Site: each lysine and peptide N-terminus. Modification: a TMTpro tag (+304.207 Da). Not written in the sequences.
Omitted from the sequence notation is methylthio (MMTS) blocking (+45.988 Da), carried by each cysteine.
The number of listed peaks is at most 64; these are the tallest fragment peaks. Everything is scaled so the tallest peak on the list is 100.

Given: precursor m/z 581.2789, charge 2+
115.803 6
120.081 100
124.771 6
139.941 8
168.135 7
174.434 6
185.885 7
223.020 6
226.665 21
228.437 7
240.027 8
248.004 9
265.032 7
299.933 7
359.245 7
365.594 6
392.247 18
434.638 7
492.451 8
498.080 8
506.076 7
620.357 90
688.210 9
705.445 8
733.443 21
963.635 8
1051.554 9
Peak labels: b1+ +S 392.247, b3+ +LD 620.357, b4+ +L 733.443, y2-NH3+ 265.032, a4+ 705.445, imm(F) 120.081
Sequence: SLDLFNC, 0.80; or none of these, 0.20

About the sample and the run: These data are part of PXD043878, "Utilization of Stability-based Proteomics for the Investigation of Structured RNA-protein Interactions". The sample was obtained from Homo sapiens. Sample conditions: strain: LNCaP; material: nuclear lysate. Protein cleavage by trypsin. Instrument: Orbitrap Exploris 480, HCD.